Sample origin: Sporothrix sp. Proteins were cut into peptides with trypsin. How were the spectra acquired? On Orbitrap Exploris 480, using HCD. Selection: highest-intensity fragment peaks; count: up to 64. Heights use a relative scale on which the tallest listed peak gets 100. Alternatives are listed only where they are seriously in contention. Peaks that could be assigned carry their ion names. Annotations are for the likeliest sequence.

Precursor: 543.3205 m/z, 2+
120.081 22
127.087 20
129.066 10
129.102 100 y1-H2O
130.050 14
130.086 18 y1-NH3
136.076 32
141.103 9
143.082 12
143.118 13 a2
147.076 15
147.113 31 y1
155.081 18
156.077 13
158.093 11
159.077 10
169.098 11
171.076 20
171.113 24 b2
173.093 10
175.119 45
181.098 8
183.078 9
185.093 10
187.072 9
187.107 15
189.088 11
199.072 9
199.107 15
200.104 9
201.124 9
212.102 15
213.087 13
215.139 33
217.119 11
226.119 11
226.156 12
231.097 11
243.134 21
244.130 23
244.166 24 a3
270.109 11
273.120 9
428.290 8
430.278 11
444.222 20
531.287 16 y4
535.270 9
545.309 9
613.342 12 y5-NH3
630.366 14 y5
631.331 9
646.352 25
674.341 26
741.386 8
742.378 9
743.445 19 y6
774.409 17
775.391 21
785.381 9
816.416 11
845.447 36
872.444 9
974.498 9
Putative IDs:
  LGTALVQQQK: 99%
Elemental formula: C47H84N14O15; Monoisotopic mass: 1084.6241 Da; Share of listed intensity explained: 25%; Backbone bonds with an ion: 5 of 9; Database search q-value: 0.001; Observed mass: 1084.626 Da